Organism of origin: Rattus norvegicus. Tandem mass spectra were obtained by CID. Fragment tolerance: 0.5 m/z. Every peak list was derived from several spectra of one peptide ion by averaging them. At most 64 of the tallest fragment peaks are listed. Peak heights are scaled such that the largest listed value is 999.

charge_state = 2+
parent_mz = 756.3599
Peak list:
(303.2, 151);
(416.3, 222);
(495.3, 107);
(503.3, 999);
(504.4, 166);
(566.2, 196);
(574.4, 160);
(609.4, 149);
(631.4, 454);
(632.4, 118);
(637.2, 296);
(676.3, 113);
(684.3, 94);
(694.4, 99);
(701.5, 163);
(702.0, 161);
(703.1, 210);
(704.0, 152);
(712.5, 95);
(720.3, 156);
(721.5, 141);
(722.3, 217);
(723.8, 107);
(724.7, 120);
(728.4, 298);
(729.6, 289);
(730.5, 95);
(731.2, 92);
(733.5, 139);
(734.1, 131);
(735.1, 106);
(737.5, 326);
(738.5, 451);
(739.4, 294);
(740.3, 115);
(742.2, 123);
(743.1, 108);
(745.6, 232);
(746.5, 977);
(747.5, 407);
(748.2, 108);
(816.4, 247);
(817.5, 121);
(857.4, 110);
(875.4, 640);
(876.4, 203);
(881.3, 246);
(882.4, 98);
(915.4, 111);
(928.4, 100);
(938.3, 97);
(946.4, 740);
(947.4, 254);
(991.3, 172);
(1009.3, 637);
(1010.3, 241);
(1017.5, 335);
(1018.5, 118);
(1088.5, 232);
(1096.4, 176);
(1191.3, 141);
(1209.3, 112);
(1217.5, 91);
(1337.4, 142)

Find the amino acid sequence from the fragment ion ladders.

Precursor neutral mass is 1510.705 Da (m/z 756.3599, charge state 2+).

The y ladder begins at 19.018 (water plus a proton) and is read from the C-terminus:
y2 303.2: +284.2 = a gap (could be F + H, or H + M(+15.99), or K/Q + R, in either order)
y3 416.3: +113.1 = L/I
y4 503.3: +87.0 = S
y5 574.4: +71.1 = A
y6 631.4: +57.0 = G
y7 746.5: +115.1 = D
y8 875.4: +128.9 = E
y9 946.4: +71.0 = A
y10 1017.5: +71.1 = A
y11 1088.5: +71.0 = A
y12 1217.5: +129.0 = E
Step from the final y ion to the whole peptide (MH+): 294.2 = a gap (could be F + F, or F + M(+15.99), or M + Y, or M(+15.99) + M(+15.99), in either order)

b ions in order from the N-terminus, measured from a proton (1.007):
b 495.3: +494.3 = a gap of unknown composition
b 566.2: +70.9 = A
b 637.2: +71.0 = A
b 881.3: +244.1 = a gap (could be D + E, or F + P, or L/I + M, or M(+15.99) + P, in either order)
b 938.3: +57.0 = G
b 1009.3: +71.0 = A
b 1096.4: +87.1 = S
From the last b ion up to MH+ less water: 397.3 = a gap of unknown composition

What the steps support is {294.2}EAAAEDGASL{284.2}; they leave the rest open. Mass does not tell L from I, so L stands for either.

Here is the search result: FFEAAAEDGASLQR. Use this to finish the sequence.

Gap 294.2 -> FF (294.137)
Gap 284.2 -> QR (284.160)
Total: 1510.705 Da calculated, 1510.705 Da from the precursor.

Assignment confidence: 99%
Peak labels: 303.2 y2, 416.3 y3, 495.3 b4, 503.3 y4, 504.4 y4+i, 566.2 b5, 574.4 y5, 609.4 y12(2+) or a6, 631.4 y6, 632.4 y6+i, 637.2 b6, 746.5 y7, 857.4 y8-H2O, 875.4 y8, 876.4 y8+i, 881.3 b8, 882.4 b8+i, 928.4 y9-H2O, 938.3 b9, 946.4 y9, 947.4 y9+i, 991.3 b10-H2O, 1009.3 b10, 1010.3 b10+i, 1017.5 y10, 1018.5 y10+i, 1088.5 y11, 1096.4 b11, 1217.5 y12